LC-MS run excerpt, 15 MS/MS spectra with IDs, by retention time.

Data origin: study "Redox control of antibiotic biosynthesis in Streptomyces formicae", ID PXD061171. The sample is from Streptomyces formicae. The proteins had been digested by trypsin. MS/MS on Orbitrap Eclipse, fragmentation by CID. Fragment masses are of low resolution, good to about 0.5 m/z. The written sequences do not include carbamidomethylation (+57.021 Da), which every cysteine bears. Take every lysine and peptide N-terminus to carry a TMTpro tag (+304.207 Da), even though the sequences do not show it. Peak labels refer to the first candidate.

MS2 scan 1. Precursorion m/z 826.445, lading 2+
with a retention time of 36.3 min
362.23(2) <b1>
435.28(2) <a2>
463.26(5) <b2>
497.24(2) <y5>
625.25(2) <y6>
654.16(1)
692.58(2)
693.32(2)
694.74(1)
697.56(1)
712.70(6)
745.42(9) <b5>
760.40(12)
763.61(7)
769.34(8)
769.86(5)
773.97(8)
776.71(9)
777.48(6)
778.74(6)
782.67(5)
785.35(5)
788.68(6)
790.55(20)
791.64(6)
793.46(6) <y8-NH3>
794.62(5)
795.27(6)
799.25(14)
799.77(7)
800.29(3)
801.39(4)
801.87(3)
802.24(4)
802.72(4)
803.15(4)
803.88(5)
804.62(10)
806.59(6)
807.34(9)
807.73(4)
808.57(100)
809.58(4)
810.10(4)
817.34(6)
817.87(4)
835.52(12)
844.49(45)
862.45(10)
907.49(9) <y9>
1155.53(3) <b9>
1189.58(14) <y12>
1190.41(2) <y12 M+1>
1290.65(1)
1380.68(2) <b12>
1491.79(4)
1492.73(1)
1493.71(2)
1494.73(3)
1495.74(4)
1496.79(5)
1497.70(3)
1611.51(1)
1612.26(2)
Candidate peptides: {"GTPGQPGQQPGAPR": "90%"}
Modified residues: only the fixed ones
Formula: C64[13C]7H115N21[15N]2O22
Protein match: Ser/Arg-related nuclear matrix protein (KY5_5523c, A0A291QFR1)

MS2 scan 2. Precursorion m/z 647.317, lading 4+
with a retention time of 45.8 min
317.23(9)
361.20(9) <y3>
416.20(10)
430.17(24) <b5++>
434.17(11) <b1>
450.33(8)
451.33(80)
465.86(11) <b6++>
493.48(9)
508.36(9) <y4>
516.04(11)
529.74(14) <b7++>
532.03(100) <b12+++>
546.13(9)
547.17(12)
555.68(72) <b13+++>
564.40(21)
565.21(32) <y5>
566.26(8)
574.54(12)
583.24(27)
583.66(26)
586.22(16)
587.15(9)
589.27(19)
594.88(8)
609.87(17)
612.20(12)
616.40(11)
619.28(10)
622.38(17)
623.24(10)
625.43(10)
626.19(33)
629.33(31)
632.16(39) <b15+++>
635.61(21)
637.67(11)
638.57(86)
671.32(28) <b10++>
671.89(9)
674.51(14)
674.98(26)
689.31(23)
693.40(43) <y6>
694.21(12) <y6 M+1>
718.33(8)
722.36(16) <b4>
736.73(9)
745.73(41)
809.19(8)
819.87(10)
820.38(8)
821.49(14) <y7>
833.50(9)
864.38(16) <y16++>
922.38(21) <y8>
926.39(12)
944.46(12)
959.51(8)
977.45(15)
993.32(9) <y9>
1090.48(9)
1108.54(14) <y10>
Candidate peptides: {"ECGAHAQIVAHDATQQGFGER": "99%"}
Modified residues: only the fixed ones
Formula: C102[13C]7H169N33[15N]2O36S
Protein match: Secreted protein (KY5_6695c, A0A291QJT7)

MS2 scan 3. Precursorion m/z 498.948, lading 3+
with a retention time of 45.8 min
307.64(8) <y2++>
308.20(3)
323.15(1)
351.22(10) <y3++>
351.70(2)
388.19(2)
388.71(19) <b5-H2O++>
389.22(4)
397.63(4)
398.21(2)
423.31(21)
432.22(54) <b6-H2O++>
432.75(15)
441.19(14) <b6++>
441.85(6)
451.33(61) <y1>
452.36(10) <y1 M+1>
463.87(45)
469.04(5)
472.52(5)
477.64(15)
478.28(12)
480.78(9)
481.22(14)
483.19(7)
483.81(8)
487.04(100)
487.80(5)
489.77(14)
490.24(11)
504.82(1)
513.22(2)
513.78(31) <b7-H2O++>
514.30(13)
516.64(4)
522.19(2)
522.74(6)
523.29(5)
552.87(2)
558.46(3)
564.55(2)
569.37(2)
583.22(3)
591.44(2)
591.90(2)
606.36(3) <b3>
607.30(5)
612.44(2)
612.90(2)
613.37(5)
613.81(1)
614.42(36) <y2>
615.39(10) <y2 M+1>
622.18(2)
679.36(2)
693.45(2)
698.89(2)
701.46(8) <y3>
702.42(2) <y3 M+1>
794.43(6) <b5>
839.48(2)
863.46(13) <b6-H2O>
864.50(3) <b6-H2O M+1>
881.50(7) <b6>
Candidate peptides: {"ATESTSYK": "99%"}
Modified residues: only the fixed ones
Formula: C53[13C]14H109N11[15N]4O22
Protein match: Lysozyme (KY5_5424c, A0A291QFQ6)

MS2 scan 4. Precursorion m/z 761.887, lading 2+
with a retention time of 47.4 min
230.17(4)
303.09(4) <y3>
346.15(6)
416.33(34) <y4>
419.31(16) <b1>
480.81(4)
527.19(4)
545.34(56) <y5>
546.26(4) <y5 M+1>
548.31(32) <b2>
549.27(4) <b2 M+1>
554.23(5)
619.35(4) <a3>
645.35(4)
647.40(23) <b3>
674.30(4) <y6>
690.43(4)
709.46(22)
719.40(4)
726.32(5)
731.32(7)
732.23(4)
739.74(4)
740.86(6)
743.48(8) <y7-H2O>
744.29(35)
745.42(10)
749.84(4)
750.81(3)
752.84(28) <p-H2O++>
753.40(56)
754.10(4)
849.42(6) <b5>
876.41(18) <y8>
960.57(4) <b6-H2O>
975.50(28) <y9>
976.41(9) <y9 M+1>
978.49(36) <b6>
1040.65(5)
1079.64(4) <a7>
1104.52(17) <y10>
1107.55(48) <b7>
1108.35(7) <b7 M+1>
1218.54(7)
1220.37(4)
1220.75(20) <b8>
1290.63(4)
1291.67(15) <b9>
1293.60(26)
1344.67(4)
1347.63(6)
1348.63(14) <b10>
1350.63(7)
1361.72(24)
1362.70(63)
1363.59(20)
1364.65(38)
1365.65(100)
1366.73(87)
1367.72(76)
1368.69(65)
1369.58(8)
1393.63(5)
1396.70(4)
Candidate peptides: {"NEVDSEELAGR": "99%"}
Modified residues: only the fixed ones
Formula: C56[13C]7H104N16[15N]2O25
Protein match: Ribosomal protein uS12 methylthiotransferase RimO (rimO, A0ABY3WJX8)

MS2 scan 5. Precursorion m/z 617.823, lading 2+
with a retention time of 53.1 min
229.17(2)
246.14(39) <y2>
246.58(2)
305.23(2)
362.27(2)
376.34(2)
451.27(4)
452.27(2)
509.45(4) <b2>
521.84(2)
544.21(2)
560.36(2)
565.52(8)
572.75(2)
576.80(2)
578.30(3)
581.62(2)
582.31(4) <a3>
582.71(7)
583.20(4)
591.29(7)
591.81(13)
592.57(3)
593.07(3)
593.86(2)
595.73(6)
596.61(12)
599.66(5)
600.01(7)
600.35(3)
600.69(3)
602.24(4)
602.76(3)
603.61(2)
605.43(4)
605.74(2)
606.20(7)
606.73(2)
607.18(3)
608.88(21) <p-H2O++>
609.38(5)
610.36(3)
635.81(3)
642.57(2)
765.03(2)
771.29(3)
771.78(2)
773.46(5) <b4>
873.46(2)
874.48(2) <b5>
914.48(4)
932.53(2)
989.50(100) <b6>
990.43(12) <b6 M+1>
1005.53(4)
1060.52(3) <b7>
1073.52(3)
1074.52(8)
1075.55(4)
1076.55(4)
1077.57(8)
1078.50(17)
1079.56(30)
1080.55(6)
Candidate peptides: {"GFTYTDAR": "99%"}
Modified residues: only the fixed ones
Formula: C49[13C]7H84N12[15N]2O17
Protein match: Purple acid phosphatase/fibronectin domain protein (KY5_7861, A0A291QME8)

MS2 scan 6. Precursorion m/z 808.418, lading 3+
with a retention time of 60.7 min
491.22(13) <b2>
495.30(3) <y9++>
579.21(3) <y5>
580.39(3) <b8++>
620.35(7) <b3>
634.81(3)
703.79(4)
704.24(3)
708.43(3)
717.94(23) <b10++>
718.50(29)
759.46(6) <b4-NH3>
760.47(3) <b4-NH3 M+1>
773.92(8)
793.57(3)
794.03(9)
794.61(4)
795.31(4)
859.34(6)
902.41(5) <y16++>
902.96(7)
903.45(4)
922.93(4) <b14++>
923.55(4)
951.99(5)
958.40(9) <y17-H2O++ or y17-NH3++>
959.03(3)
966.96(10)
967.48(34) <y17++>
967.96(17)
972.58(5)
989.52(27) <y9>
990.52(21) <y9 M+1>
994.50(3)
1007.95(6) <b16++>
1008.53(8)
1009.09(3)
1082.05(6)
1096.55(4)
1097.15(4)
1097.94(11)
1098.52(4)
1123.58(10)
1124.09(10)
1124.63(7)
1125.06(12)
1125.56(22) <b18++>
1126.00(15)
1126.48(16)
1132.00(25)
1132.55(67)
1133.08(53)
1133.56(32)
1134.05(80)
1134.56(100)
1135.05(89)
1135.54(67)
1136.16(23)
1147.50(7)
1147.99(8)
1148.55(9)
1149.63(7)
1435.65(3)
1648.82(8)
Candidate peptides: {"GEERPTGQFQPGQQGLFSR": "90%"}
Modified residues: only the fixed ones
Formula: C99[13C]7H164N30[15N]2O33
Protein match: Chaperone protein DnaJ (dnaJ, A0ABY3WR11)

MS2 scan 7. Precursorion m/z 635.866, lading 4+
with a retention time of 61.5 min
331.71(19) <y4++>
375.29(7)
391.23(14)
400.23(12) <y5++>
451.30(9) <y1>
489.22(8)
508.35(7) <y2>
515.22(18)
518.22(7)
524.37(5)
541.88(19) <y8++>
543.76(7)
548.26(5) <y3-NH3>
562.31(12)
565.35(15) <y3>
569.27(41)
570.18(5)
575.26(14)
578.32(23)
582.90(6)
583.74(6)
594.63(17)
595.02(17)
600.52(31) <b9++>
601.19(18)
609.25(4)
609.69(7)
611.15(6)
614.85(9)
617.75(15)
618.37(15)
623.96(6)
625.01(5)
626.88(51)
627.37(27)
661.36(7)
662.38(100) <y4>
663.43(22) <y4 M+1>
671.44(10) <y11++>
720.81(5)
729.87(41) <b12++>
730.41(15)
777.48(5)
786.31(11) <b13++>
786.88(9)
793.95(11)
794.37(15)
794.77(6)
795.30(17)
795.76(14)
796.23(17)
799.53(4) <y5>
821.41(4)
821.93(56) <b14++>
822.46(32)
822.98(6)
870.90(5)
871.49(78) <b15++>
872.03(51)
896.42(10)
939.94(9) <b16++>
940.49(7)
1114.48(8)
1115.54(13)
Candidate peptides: {"RPAAGETVLGSDLAVHPGGK": "99%"}
Modified residues: only the fixed ones
Formula: C99[13C]14H188N28[15N]4O33
Protein match: Ribokinase (rbsK, A0A291QIF6)

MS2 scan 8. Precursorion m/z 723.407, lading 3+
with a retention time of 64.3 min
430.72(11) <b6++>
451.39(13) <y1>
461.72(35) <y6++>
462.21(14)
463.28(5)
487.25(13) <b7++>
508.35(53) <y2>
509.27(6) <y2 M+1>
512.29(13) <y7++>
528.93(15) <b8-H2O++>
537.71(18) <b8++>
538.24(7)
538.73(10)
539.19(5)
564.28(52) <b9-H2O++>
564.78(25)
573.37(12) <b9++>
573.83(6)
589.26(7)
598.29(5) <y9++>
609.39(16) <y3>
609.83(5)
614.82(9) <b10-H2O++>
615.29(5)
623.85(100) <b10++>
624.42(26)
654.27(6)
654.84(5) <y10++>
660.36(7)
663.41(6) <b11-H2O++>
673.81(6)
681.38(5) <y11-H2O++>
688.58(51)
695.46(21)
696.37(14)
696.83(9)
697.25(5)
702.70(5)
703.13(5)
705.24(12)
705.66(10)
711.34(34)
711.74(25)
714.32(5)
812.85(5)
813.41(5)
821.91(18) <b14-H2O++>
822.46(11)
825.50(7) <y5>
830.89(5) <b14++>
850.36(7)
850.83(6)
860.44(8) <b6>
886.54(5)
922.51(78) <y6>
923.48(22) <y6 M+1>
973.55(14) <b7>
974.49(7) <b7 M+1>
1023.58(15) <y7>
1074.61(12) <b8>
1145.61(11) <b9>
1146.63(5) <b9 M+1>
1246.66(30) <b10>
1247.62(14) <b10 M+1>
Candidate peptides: {"ALDGQALTATPESTGK": "99%"}
Modified residues: only the fixed ones
Formula: C81[13C]14H160N20[15N]4O32
Protein match: Extracellular solute-binding protein, family 1 (KY5_7383, A0A291QL28)

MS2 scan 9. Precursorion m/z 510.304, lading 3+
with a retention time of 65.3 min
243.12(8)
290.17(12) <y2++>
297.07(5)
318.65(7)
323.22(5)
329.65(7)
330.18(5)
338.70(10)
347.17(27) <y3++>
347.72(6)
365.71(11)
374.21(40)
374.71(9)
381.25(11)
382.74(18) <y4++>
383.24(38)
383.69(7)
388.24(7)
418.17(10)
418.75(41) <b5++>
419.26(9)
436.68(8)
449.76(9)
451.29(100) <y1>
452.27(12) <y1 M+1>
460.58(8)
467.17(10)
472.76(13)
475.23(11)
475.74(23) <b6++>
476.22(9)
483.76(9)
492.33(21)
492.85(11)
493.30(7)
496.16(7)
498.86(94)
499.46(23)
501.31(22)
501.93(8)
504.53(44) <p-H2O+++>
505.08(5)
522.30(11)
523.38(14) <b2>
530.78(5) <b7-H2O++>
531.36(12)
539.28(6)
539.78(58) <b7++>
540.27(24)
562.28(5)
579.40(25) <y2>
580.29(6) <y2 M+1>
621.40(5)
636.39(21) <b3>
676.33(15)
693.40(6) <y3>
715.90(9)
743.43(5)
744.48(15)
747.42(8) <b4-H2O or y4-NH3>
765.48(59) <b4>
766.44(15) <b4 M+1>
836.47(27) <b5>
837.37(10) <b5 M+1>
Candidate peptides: {"AFLEANQK": "99%"}
Modified residues: only the fixed ones
Formula: C57[13C]14H115N13[15N]4O19
Protein match: AAA ATPase forming ring-shaped complexes (arc, A0A291Q4L0)

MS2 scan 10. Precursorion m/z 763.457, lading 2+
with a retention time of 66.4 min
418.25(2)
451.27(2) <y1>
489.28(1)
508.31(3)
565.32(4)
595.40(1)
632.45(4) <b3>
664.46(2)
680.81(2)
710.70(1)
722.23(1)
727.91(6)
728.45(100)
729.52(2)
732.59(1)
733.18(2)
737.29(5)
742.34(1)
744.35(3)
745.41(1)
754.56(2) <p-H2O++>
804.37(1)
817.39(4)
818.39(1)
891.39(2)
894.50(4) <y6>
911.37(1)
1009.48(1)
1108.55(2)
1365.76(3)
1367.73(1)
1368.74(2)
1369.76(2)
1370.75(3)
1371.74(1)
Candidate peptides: {"LVDGELGSK": "90%"}
Modified residues: only the fixed ones
Formula: C55[13C]14H118N12[15N]4O21

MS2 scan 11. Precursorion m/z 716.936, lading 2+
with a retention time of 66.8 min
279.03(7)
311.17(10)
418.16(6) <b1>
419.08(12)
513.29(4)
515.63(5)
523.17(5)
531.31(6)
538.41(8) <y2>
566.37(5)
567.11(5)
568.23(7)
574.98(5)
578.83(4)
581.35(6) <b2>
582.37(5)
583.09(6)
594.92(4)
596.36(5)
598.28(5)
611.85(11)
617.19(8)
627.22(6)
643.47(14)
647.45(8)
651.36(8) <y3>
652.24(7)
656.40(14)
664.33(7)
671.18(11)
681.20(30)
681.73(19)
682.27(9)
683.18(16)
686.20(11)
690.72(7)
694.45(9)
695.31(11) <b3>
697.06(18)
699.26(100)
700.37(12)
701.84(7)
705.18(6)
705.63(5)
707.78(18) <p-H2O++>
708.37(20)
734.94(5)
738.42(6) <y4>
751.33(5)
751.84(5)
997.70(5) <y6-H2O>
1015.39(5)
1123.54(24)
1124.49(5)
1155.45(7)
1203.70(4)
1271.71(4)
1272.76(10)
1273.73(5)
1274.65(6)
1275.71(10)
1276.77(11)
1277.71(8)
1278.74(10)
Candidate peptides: {"LYNSLSK": "90%"}
Modified residues: only the fixed ones
Formula: C53[13C]14H111N11[15N]4O18
Protein match: 3-hydroxybutyryl-CoA dehydrogenase, 3-hydroxyacyl-CoA dehydrogenase (KY5_1386, A0A291Q4K8)

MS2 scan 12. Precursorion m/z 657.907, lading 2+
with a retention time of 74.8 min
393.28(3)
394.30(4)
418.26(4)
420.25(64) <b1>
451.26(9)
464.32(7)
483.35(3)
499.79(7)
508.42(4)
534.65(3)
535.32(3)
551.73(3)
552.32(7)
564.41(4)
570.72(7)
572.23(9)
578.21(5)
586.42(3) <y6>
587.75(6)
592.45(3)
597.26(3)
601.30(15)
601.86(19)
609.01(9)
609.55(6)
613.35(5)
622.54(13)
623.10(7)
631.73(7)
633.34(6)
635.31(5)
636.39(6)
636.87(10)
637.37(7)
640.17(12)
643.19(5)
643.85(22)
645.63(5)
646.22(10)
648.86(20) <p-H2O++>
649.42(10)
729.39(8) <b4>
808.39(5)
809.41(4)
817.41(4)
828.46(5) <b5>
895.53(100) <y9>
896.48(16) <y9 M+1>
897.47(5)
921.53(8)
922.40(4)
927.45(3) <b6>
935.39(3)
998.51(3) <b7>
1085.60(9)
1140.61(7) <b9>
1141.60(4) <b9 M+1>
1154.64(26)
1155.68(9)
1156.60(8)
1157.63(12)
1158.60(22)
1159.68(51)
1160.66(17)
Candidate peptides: {"DPLVVVAAAR": "99%"}
Modified residues: only the fixed ones
Formula: C53[13C]7H104N14[15N]2O16
Protein match: AAA+ ATPase domain-containing protein (KY5_6468c, A0A291QJ01)

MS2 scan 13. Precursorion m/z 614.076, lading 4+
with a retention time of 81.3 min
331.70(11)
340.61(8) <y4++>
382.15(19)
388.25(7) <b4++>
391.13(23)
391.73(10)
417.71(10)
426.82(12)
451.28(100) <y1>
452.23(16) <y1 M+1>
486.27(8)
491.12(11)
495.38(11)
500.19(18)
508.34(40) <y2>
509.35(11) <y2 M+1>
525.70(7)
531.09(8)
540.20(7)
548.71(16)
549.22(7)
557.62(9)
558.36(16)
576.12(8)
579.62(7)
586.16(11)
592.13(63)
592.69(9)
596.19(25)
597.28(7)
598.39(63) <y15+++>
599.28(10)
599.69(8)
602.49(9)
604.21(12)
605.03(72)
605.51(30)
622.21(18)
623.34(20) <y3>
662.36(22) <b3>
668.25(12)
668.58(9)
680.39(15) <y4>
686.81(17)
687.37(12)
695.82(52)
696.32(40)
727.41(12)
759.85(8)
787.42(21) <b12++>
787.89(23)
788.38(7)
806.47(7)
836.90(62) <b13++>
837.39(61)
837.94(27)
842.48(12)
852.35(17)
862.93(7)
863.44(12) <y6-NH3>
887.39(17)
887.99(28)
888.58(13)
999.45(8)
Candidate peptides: {"VEELAADADHFAVTGDGK": "90%"}
Modified residues: only the fixed ones
Formula: C95[13C]14H171N23[15N]4O36
Protein match: Tricorn protease homolog (KY5_2665c, A0A291Q885)

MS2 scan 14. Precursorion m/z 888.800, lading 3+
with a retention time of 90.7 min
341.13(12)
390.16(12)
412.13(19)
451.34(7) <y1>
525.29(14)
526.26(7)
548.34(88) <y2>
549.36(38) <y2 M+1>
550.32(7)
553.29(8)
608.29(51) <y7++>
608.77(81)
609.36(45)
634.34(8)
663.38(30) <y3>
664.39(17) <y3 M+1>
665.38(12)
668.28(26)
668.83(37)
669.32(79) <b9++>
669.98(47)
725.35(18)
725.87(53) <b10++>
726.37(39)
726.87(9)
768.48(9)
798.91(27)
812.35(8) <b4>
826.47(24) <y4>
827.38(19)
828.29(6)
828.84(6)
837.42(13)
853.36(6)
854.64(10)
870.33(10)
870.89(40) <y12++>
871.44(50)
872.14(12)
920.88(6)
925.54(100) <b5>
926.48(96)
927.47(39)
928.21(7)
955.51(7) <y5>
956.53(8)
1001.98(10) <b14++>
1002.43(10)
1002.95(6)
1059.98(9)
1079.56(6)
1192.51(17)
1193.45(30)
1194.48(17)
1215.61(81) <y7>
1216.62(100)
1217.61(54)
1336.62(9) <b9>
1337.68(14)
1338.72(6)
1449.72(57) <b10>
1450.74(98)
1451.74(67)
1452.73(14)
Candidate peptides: {"WTGYIPQDALPYEYDPK": "99%"}
Modified residues: only the fixed ones
Formula: C114[13C]14H184N22[15N]4O35
Protein match: Penicillin amidase (KY5_3385c, A0A291QA90)

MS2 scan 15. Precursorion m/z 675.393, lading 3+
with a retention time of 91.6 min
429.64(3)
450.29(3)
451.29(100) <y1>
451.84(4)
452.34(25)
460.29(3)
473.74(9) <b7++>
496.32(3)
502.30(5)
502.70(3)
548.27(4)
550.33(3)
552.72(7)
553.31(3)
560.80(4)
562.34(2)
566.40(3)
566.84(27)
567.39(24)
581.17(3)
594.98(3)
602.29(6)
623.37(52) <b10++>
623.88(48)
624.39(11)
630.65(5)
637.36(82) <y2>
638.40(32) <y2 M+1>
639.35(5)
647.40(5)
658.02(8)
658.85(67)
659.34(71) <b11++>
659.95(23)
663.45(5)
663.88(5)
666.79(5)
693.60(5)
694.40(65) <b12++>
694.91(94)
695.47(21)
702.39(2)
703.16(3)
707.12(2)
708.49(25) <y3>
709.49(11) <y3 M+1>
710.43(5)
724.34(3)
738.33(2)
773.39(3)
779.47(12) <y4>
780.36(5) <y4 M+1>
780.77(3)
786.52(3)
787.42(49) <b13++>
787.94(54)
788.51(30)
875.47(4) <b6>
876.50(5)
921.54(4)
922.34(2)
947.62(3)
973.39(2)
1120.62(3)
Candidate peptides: {"VLDATAAGELAAWK": "90%"}
Modified residues: only the fixed ones
Formula: C80[13C]14H152N18[15N]4O26
Protein match: glycogen phosphorylase (KY5_5584, A0A291QG66)